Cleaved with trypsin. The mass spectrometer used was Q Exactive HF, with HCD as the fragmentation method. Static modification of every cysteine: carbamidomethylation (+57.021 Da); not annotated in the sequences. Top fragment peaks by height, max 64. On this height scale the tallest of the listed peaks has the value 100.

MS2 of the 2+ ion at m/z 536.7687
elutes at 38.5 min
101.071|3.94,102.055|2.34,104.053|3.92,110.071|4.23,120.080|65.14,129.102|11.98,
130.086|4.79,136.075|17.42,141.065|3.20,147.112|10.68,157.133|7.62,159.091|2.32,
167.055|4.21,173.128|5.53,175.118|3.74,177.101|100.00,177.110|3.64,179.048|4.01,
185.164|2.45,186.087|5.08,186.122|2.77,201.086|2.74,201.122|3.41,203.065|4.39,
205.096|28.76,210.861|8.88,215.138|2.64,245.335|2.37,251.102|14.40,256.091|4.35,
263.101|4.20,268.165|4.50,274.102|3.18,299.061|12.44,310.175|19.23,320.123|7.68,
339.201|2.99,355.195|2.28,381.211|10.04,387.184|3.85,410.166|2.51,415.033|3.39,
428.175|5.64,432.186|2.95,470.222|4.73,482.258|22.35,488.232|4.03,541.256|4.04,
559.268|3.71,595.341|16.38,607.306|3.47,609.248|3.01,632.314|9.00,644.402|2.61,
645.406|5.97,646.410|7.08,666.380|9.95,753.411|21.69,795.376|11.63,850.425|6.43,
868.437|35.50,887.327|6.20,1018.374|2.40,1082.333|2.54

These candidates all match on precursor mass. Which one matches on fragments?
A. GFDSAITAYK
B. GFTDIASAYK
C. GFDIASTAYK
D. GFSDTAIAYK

Result: A, GFDSAITAYK.

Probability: 99%
Annotated peaks:
- 120.08: imm(F)
- 129.10: y1-H2O
- 130.09: y1-NH3
- 136.08: imm(Y)
- 147.11: y1
- 177.10: a2
- 203.07: int. DS
- 205.10: b2
- 215.14: int. IT
- 256.09: int. DSA-H2O
- 263.10: int. FD
- 274.10: int. DSA
- 310.18: y2
- 320.12: b3
- 381.21: y3
- 387.18: int. DSAI
- 482.26: y4
- 595.34: y5
- 666.38: y6
- 753.41: y7
- 850.43: y8-H2O
- 868.44: y8